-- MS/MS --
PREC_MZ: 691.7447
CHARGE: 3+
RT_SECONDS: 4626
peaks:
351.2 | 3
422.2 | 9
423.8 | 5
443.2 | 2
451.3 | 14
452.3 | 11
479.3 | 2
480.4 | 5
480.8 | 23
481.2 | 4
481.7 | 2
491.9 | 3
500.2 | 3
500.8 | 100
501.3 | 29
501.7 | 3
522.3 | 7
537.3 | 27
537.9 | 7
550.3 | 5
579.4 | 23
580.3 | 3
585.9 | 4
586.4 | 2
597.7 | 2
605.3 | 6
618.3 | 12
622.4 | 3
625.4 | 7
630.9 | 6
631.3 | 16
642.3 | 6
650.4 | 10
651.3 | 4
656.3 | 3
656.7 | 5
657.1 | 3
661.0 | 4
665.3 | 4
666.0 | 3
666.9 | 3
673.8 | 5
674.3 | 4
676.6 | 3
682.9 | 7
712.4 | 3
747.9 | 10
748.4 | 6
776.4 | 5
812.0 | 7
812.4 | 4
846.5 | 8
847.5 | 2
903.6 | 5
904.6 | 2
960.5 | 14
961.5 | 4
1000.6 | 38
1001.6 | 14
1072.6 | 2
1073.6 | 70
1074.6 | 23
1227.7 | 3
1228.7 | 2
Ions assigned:
451.3  y1
522.3  y2
579.4  y3
650.4  y4
846.5  y6
423.8  y6++
1000.6  y8
500.8  y8++
657.1  y12++
960.5  b7
480.8  b7++
1073.6  b8
537.3  b8++
1227.7  b10
712.4  b12++
747.9  b13++
776.4  b14++
618.3  a3
580.3  y3 iso1
651.3  y4 iso1
847.5  y6 iso1
961.5  b7 iso1
1001.6  y8 iso1
1074.6  b8 iso1
1228.7  b10 iso1
Candidates:
1) (tmtpro)-EVLDAAGLPGPVAGAK(tmtpro) - 99%
PTMs: a TMTpro tag on the N-terminus and a TMTpro tag on K16 | Molecular formula: C81[13C]14H159N19[15N]4O27 | Precursor mass error: -0.2 ppm | Backbone bonds with an ion: 8 of 15 | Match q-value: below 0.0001 | Source protein: Aminoglycoside phosphotransferase domain-containing protein (KY5_6316c, A0A291QIM6)

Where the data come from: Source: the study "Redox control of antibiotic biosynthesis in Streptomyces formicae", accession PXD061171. Origin (species): Streptomyces formicae. The sample: material: whole-cell biomass; medium: SFM agar; time: 5 days growth. Peptides were produced with trypsin as the protease. Instrument used: Orbitrap Eclipse. Fragmentation used: CID. Low-resolution MS/MS; allow 0.5 m/z on fragment masses.